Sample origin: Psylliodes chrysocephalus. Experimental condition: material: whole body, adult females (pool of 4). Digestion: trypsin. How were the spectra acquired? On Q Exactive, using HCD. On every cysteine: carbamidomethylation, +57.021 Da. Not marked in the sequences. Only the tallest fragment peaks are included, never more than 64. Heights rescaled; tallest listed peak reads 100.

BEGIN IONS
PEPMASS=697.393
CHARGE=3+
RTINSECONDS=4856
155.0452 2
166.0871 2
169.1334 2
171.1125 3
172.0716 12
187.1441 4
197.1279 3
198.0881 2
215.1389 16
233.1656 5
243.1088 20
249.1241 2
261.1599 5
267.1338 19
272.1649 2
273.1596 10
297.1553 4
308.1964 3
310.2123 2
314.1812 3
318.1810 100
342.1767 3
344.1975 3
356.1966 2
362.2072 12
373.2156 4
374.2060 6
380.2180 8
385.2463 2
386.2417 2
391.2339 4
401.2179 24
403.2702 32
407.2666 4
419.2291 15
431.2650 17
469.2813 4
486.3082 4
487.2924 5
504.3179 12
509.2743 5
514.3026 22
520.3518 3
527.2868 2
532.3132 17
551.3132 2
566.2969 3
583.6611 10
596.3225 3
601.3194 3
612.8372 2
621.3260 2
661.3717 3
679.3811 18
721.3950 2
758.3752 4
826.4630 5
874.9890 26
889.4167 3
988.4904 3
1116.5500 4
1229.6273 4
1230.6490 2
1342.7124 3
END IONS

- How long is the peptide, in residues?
  The peptide is 19 residues long.

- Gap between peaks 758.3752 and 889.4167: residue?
  The distance between the peaks is 131.0415, which fits the residue mass of methionine (M), 131.0405.

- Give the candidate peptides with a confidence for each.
  GNAVPPIVLLQVMHMAFPR [0.90]

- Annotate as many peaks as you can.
  874.9890 [y15 2+]; 243.1088 [b3]; 172.0716 [b2]; 826.4630 [y14 2+]; 1229.6273 [y10]; 1116.5500 [y9]; 758.3752 [y6]; 314.1812 [a4]; 889.4167 [y7]; 1342.7124 [y11]; 342.1767 [b4]; 988.4904 [y8]; 721.3950 [y12 2+]; 155.0452 [b2-NH3]

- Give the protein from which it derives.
  Ubiquitin carboxyl-terminal hydrolase (PSYICH_LOCUS5605, A0A9P0CRN2), residues 167 to 185.

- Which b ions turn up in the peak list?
  b2, b3 and b4.